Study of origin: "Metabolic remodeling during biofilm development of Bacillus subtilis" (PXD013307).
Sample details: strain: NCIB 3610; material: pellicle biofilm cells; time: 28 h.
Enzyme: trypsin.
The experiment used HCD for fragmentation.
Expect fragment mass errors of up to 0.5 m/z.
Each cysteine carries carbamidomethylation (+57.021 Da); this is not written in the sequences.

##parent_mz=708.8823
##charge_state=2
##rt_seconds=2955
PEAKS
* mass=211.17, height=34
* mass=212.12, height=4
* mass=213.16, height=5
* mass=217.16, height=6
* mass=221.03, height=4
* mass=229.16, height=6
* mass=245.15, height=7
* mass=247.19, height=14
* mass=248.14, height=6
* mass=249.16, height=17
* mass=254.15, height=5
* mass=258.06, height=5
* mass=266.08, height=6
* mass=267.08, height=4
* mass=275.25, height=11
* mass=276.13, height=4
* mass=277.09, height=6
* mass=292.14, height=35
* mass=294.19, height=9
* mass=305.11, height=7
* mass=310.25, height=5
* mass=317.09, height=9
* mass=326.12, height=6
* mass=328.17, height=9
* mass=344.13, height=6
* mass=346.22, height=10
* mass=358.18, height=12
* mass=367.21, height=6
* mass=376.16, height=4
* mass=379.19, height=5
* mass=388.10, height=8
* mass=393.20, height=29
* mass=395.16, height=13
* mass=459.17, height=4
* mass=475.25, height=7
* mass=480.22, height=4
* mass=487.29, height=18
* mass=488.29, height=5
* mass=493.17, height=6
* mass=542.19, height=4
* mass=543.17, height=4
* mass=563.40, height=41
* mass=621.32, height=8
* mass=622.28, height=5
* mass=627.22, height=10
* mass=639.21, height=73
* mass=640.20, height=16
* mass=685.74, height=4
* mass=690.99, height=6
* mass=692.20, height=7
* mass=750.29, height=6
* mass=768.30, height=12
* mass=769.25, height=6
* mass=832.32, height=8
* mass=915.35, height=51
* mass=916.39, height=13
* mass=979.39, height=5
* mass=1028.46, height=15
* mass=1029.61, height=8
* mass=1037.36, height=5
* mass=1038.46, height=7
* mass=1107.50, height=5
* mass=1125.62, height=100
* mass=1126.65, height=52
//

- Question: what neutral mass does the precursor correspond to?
  A neutral mass of 1415.750 Da follows from (m/z − 1.00728) × 2.

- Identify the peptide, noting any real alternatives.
  #1 YKPLFEPFTFK - almost certain, 99%

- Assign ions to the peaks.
  1125.62,y9
639.21,y5
1126.65,y9 isotope
915.35,y7
563.40,y9 2+
292.14,b2
640.20,y5 isotope
1028.46,y8
916.39,y7 isotope
395.16,y3
768.30,y6
294.19,y2
1029.61,y8 isotope
277.09,y2-NH3
769.25,y6 isotope
1107.50,y9-H2O
542.19,y4

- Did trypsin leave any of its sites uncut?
  Count: 0.

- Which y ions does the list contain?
  y2, y3, y4, y5, y6, y7, y8 and y9.

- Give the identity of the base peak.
  At m/z 1125.62 the ion is y9, which denotes the last 9 residues (PLFEPFTFK), charge 1+.